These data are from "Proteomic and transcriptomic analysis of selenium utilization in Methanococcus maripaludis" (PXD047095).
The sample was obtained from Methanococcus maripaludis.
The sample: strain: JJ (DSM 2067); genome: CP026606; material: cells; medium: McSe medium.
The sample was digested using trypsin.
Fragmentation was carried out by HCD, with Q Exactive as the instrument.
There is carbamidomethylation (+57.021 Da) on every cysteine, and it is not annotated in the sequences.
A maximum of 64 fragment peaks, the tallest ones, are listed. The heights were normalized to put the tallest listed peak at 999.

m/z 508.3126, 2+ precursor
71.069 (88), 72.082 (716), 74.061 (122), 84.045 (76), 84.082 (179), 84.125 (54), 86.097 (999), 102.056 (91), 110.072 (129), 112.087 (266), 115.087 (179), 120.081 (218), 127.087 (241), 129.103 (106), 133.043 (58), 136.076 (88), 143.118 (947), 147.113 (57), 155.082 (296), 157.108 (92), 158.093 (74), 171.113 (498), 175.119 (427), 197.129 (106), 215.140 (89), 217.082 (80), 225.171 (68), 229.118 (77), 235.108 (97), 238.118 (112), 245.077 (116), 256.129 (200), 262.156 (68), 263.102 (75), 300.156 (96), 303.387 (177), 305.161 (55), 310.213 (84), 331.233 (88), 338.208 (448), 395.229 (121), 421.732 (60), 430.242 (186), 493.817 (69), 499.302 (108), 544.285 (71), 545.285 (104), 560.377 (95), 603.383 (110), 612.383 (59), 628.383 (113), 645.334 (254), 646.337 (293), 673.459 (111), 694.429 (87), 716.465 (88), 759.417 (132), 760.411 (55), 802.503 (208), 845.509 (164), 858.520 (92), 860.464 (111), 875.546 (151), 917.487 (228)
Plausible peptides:
- AVEITK[+43.0058]LAK 0.60
- something unlisted 0.40
Ion assignments:
y1	147.113
y3	331.233
y5	603.383
y6	716.465
y7	845.509
b2	171.113
b3	300.156
y1-H2O	129.103
b4-H2O	395.229
a2	143.118
prec-H2O++	499.302
imm(V)	72.082
imm(T)	74.061
imm(E-H2O)	84.045
imm(K-NH3)	84.082
imm(L/I)	86.097
imm(E)	102.056